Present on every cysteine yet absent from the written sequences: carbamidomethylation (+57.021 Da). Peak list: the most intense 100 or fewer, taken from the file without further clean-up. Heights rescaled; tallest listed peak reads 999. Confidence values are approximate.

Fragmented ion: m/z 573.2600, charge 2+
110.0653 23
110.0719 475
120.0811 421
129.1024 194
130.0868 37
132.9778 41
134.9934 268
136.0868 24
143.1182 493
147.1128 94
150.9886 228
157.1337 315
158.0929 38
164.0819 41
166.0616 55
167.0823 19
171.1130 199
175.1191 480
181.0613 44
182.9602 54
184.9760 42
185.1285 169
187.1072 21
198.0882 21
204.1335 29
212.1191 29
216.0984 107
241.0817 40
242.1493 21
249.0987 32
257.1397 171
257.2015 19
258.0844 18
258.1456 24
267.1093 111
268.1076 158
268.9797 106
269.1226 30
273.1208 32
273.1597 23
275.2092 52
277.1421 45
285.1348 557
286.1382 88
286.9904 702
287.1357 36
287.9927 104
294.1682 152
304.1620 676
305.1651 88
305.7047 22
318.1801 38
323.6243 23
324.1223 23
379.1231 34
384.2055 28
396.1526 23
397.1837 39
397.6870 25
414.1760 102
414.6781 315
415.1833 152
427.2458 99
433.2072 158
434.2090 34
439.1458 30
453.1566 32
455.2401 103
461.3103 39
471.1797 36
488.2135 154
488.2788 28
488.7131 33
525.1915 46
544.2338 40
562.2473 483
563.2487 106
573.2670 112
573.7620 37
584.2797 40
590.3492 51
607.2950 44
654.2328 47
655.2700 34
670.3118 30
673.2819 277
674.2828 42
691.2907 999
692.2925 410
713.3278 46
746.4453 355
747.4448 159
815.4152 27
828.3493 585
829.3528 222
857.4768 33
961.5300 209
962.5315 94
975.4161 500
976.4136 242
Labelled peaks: 691.2907: y5+, 304.1620: y2+, 828.3493: y6+, 285.1348: int(FH), 975.4161: y7+, 143.1182: a2+, 562.2473: y4+, 175.1191: y1+, 110.0719: immonium H, 120.0811: immonium F, 692.2925: y5+ M+1, 414.6781: y6++, 673.2819: y5-H2O+, 976.4136: y7+ M+1, 829.3528: y6+ M+1, 171.1130: b2+, 257.1397: int(FH-CO), 433.2072: y3+, 488.2135: y7++, 415.1833: y6++ M+1, 573.2670: prec++, 267.1093: int(HE), 563.2487: y4+ M+1, 455.2401: b4+, 414.1760: int(FHE), 427.2458: a4+, 305.1651: y2+ M+1, 286.1382: int(FH) M+1, 713.3278: b6+, 525.1915: int(HEEE), 674.2828: y5-H2O+ M+1, 544.2338: y4-H2O+, 584.2797: b5+, 158.0929: y1-NH3+, 318.1801: b3+, 287.1357: y2-NH3+, 434.2090: y3+ M+1, 488.7131: y7++ M+1, 249.0987: int(HE-H2O), 384.2055: int(VFH), 258.1456: int(FH-CO) M+1, 396.1526: int(HEE)
Likeliest peptide: AVFHEEEQ[Deamidated]R
Estimated probability: 90%
Modified residues: deamidation on Q8; Precursor mass error: -8.2 ppm; Explained intensity: 66%; Source protein: AP-3 complex subunit delta-1 (AP3D1, O14617); Protein's organism: Homo sapiens; Order taken from the database: A1-V2

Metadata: Sample from Homo sapiens. The digesting enzyme was trypsin. Acquired with HCD fragmentation.